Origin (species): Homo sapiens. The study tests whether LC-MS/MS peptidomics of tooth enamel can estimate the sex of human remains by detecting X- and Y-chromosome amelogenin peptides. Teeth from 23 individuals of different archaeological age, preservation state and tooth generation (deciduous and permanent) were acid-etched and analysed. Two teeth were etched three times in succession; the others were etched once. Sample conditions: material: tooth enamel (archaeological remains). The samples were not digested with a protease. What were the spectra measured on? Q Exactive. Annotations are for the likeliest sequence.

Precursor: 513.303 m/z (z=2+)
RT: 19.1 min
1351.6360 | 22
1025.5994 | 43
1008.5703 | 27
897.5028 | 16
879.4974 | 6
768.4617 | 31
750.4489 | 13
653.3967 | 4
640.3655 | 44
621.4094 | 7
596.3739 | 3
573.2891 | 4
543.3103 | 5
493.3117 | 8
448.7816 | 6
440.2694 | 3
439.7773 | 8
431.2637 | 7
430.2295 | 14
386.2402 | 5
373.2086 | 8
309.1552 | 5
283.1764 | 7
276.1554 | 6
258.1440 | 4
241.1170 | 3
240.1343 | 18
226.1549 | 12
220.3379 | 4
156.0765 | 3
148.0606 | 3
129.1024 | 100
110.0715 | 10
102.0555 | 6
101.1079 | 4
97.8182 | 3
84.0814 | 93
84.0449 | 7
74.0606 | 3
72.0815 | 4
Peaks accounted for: 148.0606 y1 +E; 276.1554 y2 +K; 373.2086 y3 +P; 430.2295 y4 +G; 543.3103 y5 +L; 640.3655 y6 +P; 768.4617 y7 +K; 897.5028 y8 +E; 258.1440 b2 +KE; 386.2402 b3 +K; 596.3739 b5 +PL; 653.3967 b6 +G; 750.4489 b7 +P; 439.7773 b8^2 +K; 879.4974 y8-18; 240.1343 b2-18; 241.1170 b2-17; 431.2637 b8-17^2; 101.1079 a1; 1025.5994 p; 283.1764 int. GPK; 493.3117 int. PLGPK; 84.0449 imm. E-18; 84.0814 imm. K-17; 102.0555 imm. E
Candidates, best first: {"KEKPLGPKE": "99%"}
Formula: C46H80N12O14 | Explained intensity: 63% | Bond coverage: 8 of 8 | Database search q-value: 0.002 | Taxon: Homo sapiens | Residues the ladder does not order: none